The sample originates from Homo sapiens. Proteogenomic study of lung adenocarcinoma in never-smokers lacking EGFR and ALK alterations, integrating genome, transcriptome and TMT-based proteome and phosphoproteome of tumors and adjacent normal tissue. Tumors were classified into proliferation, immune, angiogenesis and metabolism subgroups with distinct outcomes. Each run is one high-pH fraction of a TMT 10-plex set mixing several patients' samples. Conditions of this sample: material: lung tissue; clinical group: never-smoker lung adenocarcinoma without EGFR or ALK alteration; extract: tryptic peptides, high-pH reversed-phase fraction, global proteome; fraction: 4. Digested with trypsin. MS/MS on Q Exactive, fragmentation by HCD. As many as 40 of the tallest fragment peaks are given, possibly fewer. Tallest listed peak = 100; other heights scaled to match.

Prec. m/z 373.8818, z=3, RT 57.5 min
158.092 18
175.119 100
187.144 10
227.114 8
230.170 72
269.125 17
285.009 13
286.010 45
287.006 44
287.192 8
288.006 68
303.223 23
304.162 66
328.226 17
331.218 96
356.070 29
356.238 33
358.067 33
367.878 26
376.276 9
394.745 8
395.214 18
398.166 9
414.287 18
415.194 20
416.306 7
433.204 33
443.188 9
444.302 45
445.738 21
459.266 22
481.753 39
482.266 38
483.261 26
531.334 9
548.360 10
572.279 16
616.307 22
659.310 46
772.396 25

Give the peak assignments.
158.09 y(1)-NH3
175.12 y(1)
230.17 intact tag
303.22 a(1)
304.16 y(2)
331.22 b(1)
367.88 p-H2O^3+
395.21 y(6)^2+
415.19 y(3)-H2O
416.31 a(2)
433.20 y(3)
444.30 b(2)
531.33 b(3)
572.28 y(4)-NH3
659.31 y(5)-NH3
772.40 y(6)-NH3

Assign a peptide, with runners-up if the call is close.
[+229.1629]-TLSREER [near certain, 99%]